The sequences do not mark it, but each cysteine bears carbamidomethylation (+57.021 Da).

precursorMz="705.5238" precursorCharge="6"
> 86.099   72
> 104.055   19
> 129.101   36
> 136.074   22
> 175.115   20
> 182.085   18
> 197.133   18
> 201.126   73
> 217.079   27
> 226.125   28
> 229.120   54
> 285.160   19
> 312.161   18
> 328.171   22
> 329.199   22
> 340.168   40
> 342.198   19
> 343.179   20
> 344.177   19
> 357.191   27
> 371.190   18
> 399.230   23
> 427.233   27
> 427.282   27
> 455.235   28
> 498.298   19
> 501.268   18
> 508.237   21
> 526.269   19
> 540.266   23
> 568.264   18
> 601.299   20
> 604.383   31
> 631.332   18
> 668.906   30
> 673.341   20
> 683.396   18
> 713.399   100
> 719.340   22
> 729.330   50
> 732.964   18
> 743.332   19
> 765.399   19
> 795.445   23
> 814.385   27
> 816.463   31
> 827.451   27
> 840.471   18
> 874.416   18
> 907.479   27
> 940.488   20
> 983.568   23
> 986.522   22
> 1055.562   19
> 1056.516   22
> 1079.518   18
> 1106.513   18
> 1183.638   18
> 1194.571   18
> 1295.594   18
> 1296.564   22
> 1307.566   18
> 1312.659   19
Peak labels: 86.099: imm(L/I); 104.055: imm(M); 201.126: a(2); 229.120: b(2); 285.160: internal-VAN; 328.171: internal-PMV; 340.168: internal-NPQ; 342.198: b(3); 526.269: internal-PNSNL; 713.399: y(6); 729.330: b(7); 827.451: y(7); 907.479: y(16)-NH3(2+); 1055.562: y(9); 1056.516: b(10)
Proposed peptides:
  DLIADSNPMVVANAVAALSEISESHPNSNLLDLNPQNINK	weak, 60%
  other	weak, 40%
Precursor neutral mass: 4227.099 Da

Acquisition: The sample is from Homo sapiens. The sample: material: induced pluripotent stem cells; strain: 32R1-P32. enzyme=trypsin. What were the spectra measured on? TripleTOF 5600.